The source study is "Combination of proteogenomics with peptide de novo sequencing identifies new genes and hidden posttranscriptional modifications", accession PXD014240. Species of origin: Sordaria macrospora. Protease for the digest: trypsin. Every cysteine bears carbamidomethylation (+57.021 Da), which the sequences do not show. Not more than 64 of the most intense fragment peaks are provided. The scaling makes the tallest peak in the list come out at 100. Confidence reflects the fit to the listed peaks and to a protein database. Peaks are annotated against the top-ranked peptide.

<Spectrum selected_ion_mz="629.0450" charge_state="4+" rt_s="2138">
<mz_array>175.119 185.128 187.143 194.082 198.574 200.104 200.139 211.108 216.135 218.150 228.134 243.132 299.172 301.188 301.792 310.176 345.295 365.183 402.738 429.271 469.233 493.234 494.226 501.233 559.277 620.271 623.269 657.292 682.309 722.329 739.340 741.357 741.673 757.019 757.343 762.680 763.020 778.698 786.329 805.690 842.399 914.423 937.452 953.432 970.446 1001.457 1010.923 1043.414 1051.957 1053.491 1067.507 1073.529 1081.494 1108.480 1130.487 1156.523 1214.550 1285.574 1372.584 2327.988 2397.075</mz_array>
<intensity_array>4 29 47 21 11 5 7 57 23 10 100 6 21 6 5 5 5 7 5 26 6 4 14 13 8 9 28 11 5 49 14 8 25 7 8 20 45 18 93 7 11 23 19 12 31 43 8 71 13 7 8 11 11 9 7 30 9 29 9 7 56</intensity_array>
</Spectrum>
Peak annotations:
  218.150 y2
  365.183 y3
  494.226 y4
  623.269 y5
  786.329 y6
  914.423 y7
  1001.457 y8
  501.233 y8++
  1130.487 y9
  762.680 y18+++
  228.134 b2
  299.172 b3
  301.188 y3-CH4SO
  722.329 y6-CH4SO
  2397.075 y19-NH3
  211.108 b2-NH3
  469.233 b8-NH3++
  200.139 a2
  185.128 int(AL)
  200.104 int(QA)
  216.135 int(SK)
  243.132 int(LE)
  763.020 y18+++ isotope
Candidate peptides:
1. VQALEQERDQWESKYEEM(ox)AK [very strong]
Modified residues: oxidation on M18
Calculated monoisotopic mass: 2512.1540 Da
Error: -1.2 ppm
Matched intensity: 55%
Bonds covered: 10 of 19
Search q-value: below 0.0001
Protein match: Tropomyosin (SMACR_07536, A0A8S9A0W7)
Residues: 123-142
Taxon: Sordaria macrospora
Precursor neutral mass: 2512.151 Da
Residues whose order the peaks leave open: V1-Q2, L4-W11, A19-K20